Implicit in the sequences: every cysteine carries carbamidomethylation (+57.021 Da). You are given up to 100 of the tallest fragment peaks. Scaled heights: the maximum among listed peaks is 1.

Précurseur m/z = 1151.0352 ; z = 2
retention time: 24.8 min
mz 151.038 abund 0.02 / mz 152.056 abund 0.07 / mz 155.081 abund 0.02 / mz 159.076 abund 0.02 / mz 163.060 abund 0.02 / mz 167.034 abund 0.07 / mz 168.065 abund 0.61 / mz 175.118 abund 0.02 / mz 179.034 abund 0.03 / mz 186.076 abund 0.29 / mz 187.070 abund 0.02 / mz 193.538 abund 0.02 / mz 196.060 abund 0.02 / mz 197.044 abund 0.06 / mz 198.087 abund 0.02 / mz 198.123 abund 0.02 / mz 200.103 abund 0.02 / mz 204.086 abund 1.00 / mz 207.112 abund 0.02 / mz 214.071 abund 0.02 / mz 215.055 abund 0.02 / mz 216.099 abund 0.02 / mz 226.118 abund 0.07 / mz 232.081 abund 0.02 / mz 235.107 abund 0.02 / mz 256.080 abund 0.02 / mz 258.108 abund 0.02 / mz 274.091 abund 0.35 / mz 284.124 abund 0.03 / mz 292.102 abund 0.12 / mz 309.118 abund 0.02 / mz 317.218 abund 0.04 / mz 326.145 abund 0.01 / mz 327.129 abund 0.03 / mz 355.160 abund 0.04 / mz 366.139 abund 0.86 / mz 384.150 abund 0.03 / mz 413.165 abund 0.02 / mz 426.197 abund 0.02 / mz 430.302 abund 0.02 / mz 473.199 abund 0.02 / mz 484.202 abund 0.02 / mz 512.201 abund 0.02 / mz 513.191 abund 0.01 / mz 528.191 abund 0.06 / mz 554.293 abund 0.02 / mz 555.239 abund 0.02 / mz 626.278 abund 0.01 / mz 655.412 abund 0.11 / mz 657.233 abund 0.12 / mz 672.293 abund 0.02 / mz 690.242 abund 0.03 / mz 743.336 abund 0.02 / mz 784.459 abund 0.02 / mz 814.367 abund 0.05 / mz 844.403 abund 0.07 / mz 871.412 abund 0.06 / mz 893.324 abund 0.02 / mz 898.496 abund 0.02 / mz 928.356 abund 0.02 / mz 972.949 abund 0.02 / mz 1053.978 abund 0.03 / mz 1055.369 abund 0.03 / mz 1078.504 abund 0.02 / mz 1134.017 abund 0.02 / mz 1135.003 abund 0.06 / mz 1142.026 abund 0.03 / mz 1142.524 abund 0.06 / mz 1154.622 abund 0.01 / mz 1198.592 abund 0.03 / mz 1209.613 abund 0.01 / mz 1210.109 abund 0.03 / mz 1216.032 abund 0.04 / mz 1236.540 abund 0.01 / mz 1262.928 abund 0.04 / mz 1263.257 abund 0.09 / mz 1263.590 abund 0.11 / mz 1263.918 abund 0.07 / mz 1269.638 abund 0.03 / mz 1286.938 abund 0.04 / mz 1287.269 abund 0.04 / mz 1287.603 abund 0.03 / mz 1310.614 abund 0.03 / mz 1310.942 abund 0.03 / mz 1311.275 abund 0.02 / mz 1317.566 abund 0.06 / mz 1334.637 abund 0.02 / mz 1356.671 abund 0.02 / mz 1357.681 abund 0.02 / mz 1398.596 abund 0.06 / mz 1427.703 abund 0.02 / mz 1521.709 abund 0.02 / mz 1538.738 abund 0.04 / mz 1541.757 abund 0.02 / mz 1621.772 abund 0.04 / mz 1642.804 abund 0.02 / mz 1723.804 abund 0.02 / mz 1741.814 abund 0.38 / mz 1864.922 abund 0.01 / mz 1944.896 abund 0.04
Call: QSQGEETNASDQQNEPQLGLK
Confidence: 0.90
Mods: none
Calculated monoisotopic mass: 2300.0517 Da
Precursor error: +1.8 ppm
Matched intensity: 9%
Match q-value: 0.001
Measured neutral mass: 2300.056 Da
Termini: one end was not made by the enzyme
Matched peaks:
198.087	b2-H2O+
216.099	b2+
317.218	y3+
326.145	b3-H2O+
327.129	b3-NH3+
384.150	b4-NH3+
430.302	y4+
512.201	b5-H2O+
513.191	b5-NH3+
655.412	y6+
784.459	y7+
898.496	y8+
928.356	b9-NH3+
1078.504	y20-NH3++
1142.026	p-H2O++
1142.524	p-NH3++
1154.622	y10+
1269.638	y11+
1356.671	y12+
1357.681	y12+ M+1
1427.703	y13+
1541.757	y14+
1642.804	y15+

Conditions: The peptides result from digestion with trypsin. Fragmentation type: HCD.